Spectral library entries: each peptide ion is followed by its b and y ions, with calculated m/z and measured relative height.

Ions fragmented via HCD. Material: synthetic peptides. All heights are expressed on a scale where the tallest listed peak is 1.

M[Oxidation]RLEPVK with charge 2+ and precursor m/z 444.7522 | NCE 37
147.113 / 0.480 = y1,
246.181 / 0.060 = y2,
273.639 / 0.130 = b4++,
304.144 / 0.040 = b2,
322.165 / 0.060 = b5++,
343.234 / 0.100 = y3,
417.228 / 0.060 = b3,
546.270 / 1.000 = b4,
643.323 / 0.090 = b5,
742.392 / 0.080 = b6

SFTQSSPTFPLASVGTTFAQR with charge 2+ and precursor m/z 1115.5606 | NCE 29
175.119 / 0.114 = y1,
235.108 / 0.203 = b2,
303.178 / 0.063 = y2,
336.155 / 0.076 = b3,
374.215 / 0.101 = y3,
464.214 / 0.089 = b4,
521.283 / 0.063 = y4,
551.246 / 0.051 = b5,
622.331 / 0.089 = y5,
624.341 / 0.038 = y12++,
638.278 / 0.051 = b6,
697.875 / 0.025 = y13++,
723.378 / 0.051 = y6,
780.400 / 0.291 = y7,
796.925 / 0.051 = y15++,
879.468 / 0.152 = y8,
966.500 / 0.316 = y9,
983.447 / 0.038 = b9,
1037.537 / 0.177 = y10,
1150.621 / 0.051 = y11,
1247.674 / 1.000 = y12,
1394.743 / 0.101 = y13,
1495.790 / 0.025 = y14,
1592.843 / 0.430 = y15,
1679.875 / 0.051 = y16,
1766.907 / 0.063 = y17

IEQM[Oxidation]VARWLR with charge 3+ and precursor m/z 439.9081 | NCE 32
175.119 / 0.238 = y1,
243.134 / 0.143 = b2,
288.203 / 0.024 = y2,
351.214 / 0.095 = y5++,
400.748 / 0.119 = y6++,
474.266 / 0.167 = y7++,
538.295 / 0.667 = y8++,
602.816 / 1.000 = y9++

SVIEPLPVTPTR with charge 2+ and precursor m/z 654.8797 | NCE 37
175.119 / 0.040 = y1,
187.108 / 0.530 = b2,
300.192 / 0.210 = b3,
335.698 / 0.290 = y6++,
373.219 / 0.120 = y3,
392.240 / 0.020 = y7++,
429.234 / 0.040 = b4,
440.766 / 0.010 = y8++,
474.267 / 0.140 = y4,
573.336 / 0.040 = y5,
670.388 / 0.630 = y6,
783.472 / 0.050 = y7,
880.525 / 1.000 = y8,
1009.568 / 0.160 = y9,
1122.652 / 0.070 = y10

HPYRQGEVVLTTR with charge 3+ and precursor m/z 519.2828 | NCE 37
175.119 / 0.150 = y1,
235.119 / 0.070 = b2,
276.167 / 0.030 = y2,
377.214 / 0.070 = y3,
434.707 / 0.020 = b7++,
484.241 / 0.020 = b8++,
490.298 / 0.110 = y4,
533.775 / 0.020 = b9++,
579.833 / 0.040 = y10++,
589.367 / 0.100 = y5,
661.365 / 0.110 = y11++,
688.435 / 0.050 = y6,
709.891 / 1.000 = y12++,
868.406 / 0.020 = b7,
874.499 / 0.060 = y8,
1002.558 / 0.050 = y9

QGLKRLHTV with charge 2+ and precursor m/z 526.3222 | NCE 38
110.071 / 0.974 = H immonium,
118.086 / 0.211 = y1,
186.087 / 0.342 = b2,
219.134 / 0.869 = y2,
299.171 / 0.211 = b3,
356.193 / 0.237 = y3,
417.259 / 0.474 = b7++,
427.266 / 0.105 = b4,
462.293 / 0.211 = y8++,
467.783 / 1.000 = b8++,
583.367 / 0.290 = b5,
625.378 / 0.500 = y5,
696.452 / 0.132 = b6,
753.473 / 0.763 = y6,
833.510 / 0.368 = b7,
866.557 / 0.631 = y7,
923.578 / 0.605 = y8

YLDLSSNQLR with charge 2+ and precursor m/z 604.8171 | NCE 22
175.119 / 0.060 = y1,
277.155 / 0.520 = b2,
288.203 / 0.050 = y2,
392.182 / 0.560 = b3,
409.230 / 0.010 = y7++,
416.262 / 0.030 = y3,
466.743 / 0.040 = y8++,
505.266 / 0.130 = b4,
523.285 / 0.060 = y9++,
530.305 / 0.070 = y4,
592.298 / 0.070 = b5,
617.337 / 0.300 = y5,
704.369 / 0.700 = y6,
817.453 / 0.240 = y7,
921.431 / 0.020 = b8,
932.480 / 1.000 = y8,
1034.515 / 0.020 = b9,
1045.564 / 0.060 = y9

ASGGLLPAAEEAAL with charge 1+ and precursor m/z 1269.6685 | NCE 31
273.119 / 0.100 = b4,
386.203 / 0.450 = b5,
499.287 / 0.290 = b6,
532.261 / 0.040 = y5,
596.340 / 0.080 = b7,
667.377 / 0.150 = b8,
738.414 / 0.140 = b9,
771.388 / 1.000 = y8,
867.457 / 0.090 = b10,
884.472 / 0.070 = y9,
996.500 / 0.090 = b11,
1067.537 / 0.090 = b12,
1138.574 / 0.040 = b13

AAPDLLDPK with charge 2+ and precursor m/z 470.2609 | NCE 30
143.081 / 0.090 = b2,
147.113 / 0.060 = y1,
244.166 / 1.000 = y2,
359.193 / 0.020 = y3,
399.224 / 0.160 = y7++,
472.277 / 0.020 = y4,
585.361 / 0.060 = y5,
700.388 / 0.090 = y6,
797.440 / 0.190 = y7

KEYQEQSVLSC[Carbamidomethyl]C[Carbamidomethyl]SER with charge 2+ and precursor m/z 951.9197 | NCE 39
175.119 / 1.000 = y1,
258.145 / 0.211 = b2,
304.162 / 0.141 = y2,
391.194 / 0.127 = y3,
551.224 / 0.169 = y4,
798.287 / 0.577 = y6,
911.371 / 0.549 = y7,
1010.439 / 0.380 = y8,
1097.471 / 0.803 = y9,
1225.530 / 0.493 = y10,
1354.573 / 0.479 = y11,
1482.631 / 0.268 = y12

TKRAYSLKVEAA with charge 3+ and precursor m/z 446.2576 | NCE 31
161.092 / 1.000 = y2,
193.629 / 0.043 = b3++,
229.148 / 0.043 = b4++,
230.150 / 0.043 = b2,
290.135 / 0.086 = y3,
310.679 / 0.237 = b5++,
354.195 / 0.151 = b6++,
386.251 / 0.108 = b3,
410.737 / 0.538 = b7++,
457.288 / 0.097 = b4,
474.785 / 0.882 = b8++,
517.298 / 0.387 = y5,
524.319 / 0.882 = b9++,
554.311 / 0.323 = y10++,
588.840 / 0.968 = b10++,
618.359 / 0.323 = y11++,
620.352 / 0.226 = b5,
624.359 / 0.753 = b11++,
630.382 / 0.172 = y6,
707.383 / 0.140 = b6,
717.414 / 0.172 = y7,
820.468 / 0.602 = b7,
948.562 / 0.161 = b8